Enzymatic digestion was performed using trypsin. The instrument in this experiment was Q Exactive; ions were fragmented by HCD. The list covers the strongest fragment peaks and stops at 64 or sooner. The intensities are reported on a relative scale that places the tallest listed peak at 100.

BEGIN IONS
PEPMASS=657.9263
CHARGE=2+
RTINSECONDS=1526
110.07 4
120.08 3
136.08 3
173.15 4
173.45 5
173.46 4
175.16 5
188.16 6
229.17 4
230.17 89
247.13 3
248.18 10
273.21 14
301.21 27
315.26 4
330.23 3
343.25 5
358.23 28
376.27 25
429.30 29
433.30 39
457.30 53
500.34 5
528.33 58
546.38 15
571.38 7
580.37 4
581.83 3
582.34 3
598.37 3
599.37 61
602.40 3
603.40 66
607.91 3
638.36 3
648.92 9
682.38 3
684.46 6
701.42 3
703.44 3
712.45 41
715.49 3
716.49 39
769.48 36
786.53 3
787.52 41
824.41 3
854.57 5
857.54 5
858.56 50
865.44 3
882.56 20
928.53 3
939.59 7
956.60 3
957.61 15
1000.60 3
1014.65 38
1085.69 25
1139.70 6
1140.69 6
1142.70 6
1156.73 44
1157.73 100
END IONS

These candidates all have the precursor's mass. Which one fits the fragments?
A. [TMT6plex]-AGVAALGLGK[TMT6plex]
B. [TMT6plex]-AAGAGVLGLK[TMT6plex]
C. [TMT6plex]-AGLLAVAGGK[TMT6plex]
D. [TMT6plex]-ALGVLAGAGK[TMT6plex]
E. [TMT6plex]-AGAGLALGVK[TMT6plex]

Candidate A: [TMT6plex]-AGVAALGLGK[TMT6plex].

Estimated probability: 99%
Peak assignments: 230.17 (tag ion), 273.21 (a1), 301.21 (b1), 330.23 (a2), 358.23 (b2), 376.27 (y1), 429.30 (a3), 433.30 (y2), 457.30 (b3), 500.34 (a4), 528.33 (b4), 546.38 (y3), 571.38 (a5), 599.37 (b5), 603.40 (y4), 648.92 (p-18^2+), 684.46 (a6), 712.45 (b6), 716.49 (y5), 769.48 (b7), 787.52 (y6), 854.57 (a8), 858.56 (y7), 882.56 (b8), 939.59 (b9), 1014.65 (y9)